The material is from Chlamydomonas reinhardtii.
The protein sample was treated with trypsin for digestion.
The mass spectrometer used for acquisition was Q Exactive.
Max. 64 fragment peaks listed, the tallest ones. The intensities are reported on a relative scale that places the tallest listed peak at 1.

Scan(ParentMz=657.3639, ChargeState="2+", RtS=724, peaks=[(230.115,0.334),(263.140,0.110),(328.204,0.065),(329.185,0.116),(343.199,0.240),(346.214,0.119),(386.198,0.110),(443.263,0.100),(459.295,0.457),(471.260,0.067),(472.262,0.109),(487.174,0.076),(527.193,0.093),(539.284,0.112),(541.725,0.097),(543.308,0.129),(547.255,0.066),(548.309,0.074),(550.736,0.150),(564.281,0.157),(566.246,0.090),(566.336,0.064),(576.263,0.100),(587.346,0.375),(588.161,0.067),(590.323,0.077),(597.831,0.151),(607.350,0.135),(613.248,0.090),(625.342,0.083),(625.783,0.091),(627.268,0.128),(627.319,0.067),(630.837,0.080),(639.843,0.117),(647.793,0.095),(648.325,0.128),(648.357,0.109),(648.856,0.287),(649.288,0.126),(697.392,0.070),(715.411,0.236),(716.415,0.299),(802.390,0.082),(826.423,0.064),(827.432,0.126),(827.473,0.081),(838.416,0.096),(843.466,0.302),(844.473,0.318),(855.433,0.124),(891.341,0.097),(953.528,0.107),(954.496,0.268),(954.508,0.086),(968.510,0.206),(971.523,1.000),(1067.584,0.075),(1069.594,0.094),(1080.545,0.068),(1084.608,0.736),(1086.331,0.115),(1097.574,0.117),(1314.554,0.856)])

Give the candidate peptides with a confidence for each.
TQIQQQQLQAK
ID confidence: 0.99

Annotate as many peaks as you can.
230.115 = b2; 329.185 = y3-NH3; 343.199 = b3; 346.214 = y3; 443.263 = a4; 459.295 = y4; 471.260 = b4; 587.346 = y5; 648.357 = prec-H2O++; 648.856 = prec-NH3++; 715.411 = y6; 838.416 = b7-NH3; 843.466 = y7; 844.473 = y7 isotope; 855.433 = b7; 954.496 = y8-NH3; 968.510 = b8; 971.523 = y8; 1067.584 = y9-NH3; 1084.608 = y9